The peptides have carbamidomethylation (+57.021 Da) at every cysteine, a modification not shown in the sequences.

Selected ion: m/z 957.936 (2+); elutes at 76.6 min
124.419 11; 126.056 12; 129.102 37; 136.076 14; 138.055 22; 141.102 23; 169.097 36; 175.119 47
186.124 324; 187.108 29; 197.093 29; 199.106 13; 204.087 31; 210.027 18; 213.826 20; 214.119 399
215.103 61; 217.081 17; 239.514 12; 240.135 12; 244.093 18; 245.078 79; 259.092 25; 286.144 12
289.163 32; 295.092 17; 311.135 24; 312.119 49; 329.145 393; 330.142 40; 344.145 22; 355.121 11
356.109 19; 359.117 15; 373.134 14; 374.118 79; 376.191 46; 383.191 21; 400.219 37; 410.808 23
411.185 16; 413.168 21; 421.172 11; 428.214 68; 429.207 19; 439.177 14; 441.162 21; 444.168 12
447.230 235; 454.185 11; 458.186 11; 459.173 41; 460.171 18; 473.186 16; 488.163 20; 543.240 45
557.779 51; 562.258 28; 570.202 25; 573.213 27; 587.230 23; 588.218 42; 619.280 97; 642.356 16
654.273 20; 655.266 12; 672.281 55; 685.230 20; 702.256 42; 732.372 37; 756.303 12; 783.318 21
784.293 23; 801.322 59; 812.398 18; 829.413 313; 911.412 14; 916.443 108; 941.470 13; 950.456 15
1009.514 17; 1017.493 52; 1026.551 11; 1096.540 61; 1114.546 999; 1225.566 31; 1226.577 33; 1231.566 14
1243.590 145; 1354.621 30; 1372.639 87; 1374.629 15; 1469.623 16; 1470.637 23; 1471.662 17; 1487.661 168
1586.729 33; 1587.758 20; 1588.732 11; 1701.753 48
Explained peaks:
y1: 175.119
y2: 289.163
y3: 376.191
y4: 447.230
y5: 562.258
y6: 619.280
y8: 829.413
y9: 916.443
y10: 1017.493
y11: 1114.546
y11^2: 557.779
y12: 1243.590
y13: 1372.639
y14: 1487.661
y15: 1586.729
y16: 1701.753
b2: 214.119
b3: 329.145
b4: 428.214
b5: 543.240
b6: 672.281
b7: 801.322
y11-H2O: 1096.540
y13-H2O: 1354.621
y14-NH3: 1470.637
b2-NH3: 197.093
b3-H2O: 311.135
b3-NH3: 312.119
b4-NH3: 411.185
b6-H2O: 654.273
b7-H2O: 783.318
b7-NH3: 784.293
a2: 186.124
a4: 400.219
int. VD-CO: 187.108
int. PT: 199.106
int. VD: 215.103
int. DE-CO: 217.081
int. GDA: 244.093
int. DE: 245.078
int. EE: 259.092
int. VDE: 344.145
int. DEE-H2O: 356.109
int. DEE: 374.118
int. PTSP: 383.191
int. DVDE: 459.173
int. VDEE: 473.186
Peptide candidates:
  NVDVDEEPTSPLGDASNR | very strong
Theoretical neutral mass: 1913.8603 Da; Share of listed intensity explained: 82%; Order taken from the database: N1-V2, P11-L12

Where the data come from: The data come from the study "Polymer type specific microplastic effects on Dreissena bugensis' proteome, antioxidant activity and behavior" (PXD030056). The sample material stems from Dreissena rostriformis bugensis. The protease here was trypsin. Which instrument? Q Exactive HF-X.